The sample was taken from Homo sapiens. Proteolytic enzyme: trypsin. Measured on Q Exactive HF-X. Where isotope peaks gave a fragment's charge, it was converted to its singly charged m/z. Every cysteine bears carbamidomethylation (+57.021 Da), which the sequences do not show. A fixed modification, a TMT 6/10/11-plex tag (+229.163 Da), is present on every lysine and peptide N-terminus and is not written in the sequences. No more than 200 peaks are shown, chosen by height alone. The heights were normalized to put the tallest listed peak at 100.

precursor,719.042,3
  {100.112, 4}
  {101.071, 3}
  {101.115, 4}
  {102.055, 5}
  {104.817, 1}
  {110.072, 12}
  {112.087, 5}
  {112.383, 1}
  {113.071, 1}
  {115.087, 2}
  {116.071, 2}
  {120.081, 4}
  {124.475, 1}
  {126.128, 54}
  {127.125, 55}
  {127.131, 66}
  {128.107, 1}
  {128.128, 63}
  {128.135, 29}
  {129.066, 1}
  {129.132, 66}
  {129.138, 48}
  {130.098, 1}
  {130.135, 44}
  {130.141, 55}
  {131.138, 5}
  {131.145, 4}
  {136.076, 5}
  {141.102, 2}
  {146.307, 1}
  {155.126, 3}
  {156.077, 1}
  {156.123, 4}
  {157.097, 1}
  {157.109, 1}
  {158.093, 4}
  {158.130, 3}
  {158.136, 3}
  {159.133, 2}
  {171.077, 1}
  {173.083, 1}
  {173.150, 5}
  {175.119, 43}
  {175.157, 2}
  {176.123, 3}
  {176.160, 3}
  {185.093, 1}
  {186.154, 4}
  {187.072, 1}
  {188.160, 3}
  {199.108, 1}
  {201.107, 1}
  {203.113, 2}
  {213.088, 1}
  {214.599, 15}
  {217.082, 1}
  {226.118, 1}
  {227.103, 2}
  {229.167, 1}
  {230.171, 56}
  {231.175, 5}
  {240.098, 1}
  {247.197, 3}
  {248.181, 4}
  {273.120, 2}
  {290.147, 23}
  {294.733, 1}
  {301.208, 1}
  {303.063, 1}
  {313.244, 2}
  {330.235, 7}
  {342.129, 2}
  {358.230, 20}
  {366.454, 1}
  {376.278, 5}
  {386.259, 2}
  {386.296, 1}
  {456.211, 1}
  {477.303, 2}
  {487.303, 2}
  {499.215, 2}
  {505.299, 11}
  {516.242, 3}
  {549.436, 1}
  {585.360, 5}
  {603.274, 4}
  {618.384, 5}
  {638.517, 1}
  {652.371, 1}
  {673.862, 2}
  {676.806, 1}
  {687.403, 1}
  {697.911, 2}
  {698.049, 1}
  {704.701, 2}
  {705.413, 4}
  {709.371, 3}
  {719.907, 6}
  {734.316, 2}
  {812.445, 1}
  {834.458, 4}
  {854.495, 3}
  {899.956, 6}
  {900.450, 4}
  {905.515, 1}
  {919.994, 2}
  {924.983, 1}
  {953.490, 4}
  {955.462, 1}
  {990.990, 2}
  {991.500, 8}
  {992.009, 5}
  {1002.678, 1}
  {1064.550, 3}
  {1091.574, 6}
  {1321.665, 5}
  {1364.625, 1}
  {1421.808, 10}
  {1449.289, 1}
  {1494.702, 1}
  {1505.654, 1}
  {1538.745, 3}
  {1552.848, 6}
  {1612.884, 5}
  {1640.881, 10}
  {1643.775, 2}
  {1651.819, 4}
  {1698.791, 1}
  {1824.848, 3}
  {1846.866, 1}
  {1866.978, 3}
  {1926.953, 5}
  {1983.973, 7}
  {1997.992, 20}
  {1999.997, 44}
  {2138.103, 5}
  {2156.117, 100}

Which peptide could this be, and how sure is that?
QFLSETEKMSPEDR
Reliability: 99%

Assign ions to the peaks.
y1 at 175.12; y2 at 290.15; y4 at 516.24; y5 at 603.27; y6 at 734.32; y7 at 1091.57; y9 at 1321.67; b1 at 358.23; b2 at 505.30; b3 at 618.38; b4 at 705.41; b5 at 834.46; b7 at 1064.55; b8 at 1421.81; b9 at 1552.85; y1-H2O at 157.11; y1-NH3 at 158.09; y2-NH3 at 273.12; y4-NH3 at 499.22; b4-H2O at 687.40; b12-NH3²⁺ at 924.98; a1 at 330.24; a2 at 477.30; internal PED at 342.13; immonium Q at 101.07; immonium E at 102.06; immonium R-NH3 at 112.09; immonium F at 120.08; intact tag at 230.17; reporter at 126.13; reporter at 127.13; reporter at 127.13; reporter at 128.13; reporter at 128.14; reporter at 129.13; reporter at 129.14; reporter at 130.14; reporter at 130.14; reporter at 131.14; reporter at 131.15; y1 13C at 176.12; intact tag 13C at 231.18

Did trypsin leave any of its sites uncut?
Missed sites: 1, after K8.